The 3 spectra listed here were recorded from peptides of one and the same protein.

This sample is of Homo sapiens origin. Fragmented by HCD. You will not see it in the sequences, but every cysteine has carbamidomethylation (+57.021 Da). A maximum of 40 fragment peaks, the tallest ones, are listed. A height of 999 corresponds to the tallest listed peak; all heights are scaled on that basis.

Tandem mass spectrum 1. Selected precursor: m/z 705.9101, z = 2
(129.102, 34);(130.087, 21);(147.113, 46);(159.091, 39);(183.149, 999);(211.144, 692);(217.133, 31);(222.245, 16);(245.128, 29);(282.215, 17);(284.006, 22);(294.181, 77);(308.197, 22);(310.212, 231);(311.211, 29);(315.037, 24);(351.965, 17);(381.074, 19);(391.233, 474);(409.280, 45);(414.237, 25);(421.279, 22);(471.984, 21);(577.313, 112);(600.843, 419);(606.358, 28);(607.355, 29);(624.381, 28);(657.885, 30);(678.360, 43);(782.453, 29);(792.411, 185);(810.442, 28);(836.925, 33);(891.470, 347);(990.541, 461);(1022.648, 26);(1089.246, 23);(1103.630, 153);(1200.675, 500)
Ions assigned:
y1 +K	147.113
y2 +F	294.181
y3 +P	391.233
y4 +W	577.313
y5 +T	678.360
y7 +VN	891.470
y8 +V	990.541
y9 +L	1103.630
y10 +P	1200.675
y10 2+	600.843
b2 +PL	211.144
b3 +P	308.197
b4 +L	421.279
y1-H2O	129.102
y1-NH3	130.087
a2	183.149
int PF-CO	217.133
int PF	245.128
int PLV	310.212
int PLVV	409.280
int VVNT	414.237
Imm-W	159.091
Peptide: PLPLVVNTWPFK (confidence 99%)

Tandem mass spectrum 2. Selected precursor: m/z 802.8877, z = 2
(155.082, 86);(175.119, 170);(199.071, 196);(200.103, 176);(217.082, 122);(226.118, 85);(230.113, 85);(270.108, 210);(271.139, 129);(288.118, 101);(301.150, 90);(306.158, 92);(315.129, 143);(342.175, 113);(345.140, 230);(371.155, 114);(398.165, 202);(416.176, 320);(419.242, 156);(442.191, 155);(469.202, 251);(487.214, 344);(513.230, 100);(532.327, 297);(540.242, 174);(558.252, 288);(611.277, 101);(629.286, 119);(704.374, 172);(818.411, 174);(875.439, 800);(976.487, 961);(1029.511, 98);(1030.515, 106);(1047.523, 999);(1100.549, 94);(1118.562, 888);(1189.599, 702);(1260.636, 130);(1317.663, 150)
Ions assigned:
y1 +R	175.119
y2 +M	306.158
y3 +L	419.242
y4 +I	532.327
y6 +GD	704.374
y7 +N	818.411
y8 +G	875.439
y9 +T	976.487
y10 +A	1047.523
y11 +A	1118.562
y12 +A	1189.599
y13 +A	1260.636
y14 +G	1317.663
b2 +DT	217.082
b3 +A	288.118
b4 +G	345.140
b5 +A	416.176
b6 +A	487.214
b7 +A	558.252
b8 +A	629.286
y10-H2O	1029.511
y11-H2O	1100.549
b2-H2O	199.071
b3-H2O	270.108
b5-H2O	398.165
b6-H2O	469.202
b7-H2O	540.242
b8-H2O	611.277
int AGA	200.103
int TAG	230.113
int AGAA	271.139
int TAGA	301.150
y10-H2O M+1	1030.515
Peptide: DTAGAAAATGNGDILMR (confidence 99%)

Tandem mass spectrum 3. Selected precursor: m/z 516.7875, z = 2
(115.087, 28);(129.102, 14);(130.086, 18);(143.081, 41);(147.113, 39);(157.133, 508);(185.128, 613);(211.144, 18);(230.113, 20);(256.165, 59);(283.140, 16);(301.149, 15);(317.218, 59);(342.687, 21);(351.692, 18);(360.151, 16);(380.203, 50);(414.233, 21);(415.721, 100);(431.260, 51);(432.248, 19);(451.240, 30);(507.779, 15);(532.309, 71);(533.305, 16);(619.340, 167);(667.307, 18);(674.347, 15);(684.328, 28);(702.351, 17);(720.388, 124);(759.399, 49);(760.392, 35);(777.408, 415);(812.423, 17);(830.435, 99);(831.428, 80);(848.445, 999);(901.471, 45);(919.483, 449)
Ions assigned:
y1 +K	147.113
y3 +GI	317.218
y4 +N	431.260
y5 +T	532.309
y6 +S	619.340
y7 +T	720.388
y8 +G	777.408
y9 +A	848.445
y10 +A	919.483
b2 +IA	185.128
b3 +A	256.165
b5 +GT	414.233
y1-H2O	129.102
y1-NH3	130.086
y7-H2O 2+	351.692
y8-H2O	759.399
y8-H2O 2+	380.203
y9-H2O	830.435
y9-NH3	831.428
y9-H2O 2+	415.721
y10-H2O	901.471
y10-H2O 2+	451.240
a2	157.133
prec-H2O 2+	507.779
int AA-CO	115.087
int AA	143.081
int AGT	230.113
int AAGT	301.149
int STNG	360.151
Peptide: IAAGTSTNGIK (confidence 99%)

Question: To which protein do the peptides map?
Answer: N(4)-(beta-N-acetylglucosaminyl)-L-asparaginase (AGA, P20933).

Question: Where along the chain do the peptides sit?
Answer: PLPLVVNTWPFK (26-37), IAAGTSTNGIK (218-228), DTAGAAAATGNGDILMR (249-265).

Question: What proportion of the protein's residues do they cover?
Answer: The protein has 346 residues and they cover 40 of them (12%).